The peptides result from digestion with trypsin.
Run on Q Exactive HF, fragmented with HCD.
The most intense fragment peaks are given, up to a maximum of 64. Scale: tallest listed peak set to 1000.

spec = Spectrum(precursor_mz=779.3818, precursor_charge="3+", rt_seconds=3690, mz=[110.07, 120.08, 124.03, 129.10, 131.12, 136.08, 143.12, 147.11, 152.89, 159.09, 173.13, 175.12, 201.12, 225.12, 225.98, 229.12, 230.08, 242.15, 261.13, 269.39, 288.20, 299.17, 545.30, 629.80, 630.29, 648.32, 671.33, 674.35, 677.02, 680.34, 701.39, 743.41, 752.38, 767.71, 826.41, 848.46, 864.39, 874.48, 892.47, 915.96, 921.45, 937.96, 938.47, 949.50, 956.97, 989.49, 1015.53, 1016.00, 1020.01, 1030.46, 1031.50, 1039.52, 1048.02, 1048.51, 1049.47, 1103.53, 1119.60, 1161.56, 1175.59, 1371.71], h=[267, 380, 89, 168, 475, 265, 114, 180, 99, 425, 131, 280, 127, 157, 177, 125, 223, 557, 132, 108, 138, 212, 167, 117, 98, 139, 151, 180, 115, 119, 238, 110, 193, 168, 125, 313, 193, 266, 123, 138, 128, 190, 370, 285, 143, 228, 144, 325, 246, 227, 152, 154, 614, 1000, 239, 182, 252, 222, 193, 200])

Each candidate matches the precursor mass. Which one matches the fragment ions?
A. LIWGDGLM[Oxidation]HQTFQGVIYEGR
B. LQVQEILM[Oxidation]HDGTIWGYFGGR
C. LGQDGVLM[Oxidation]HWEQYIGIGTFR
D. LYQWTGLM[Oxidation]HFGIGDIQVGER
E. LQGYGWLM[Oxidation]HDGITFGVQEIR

E (LQGYGWLM[Oxidation]HDGITFGVQEIR). b and y ions matched in the spectrum: 2 for A, 3 for B, 2 for C, 2 for D and 12 for E.

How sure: strong
Identified fragments: {"110.07": "imm. H", "120.08": "imm. F", "136.08": "imm. Y", "159.09": "imm. W", "175.12": "y1", "225.12": "b2-NH3", "242.15": "b2", "288.20": "y2", "299.17": "b3", "545.30": "y4", "701.39": "y6", "848.46": "y7", "937.96": "y16^2+", "938.47": "y16^2+ iso1", "949.50": "y8", "1016.00": "y18-CH4SO^2+", "1048.02": "y18^2+", "1103.53": "y19-NH3^2+", "1119.60": "y10", "1371.71": "y12"}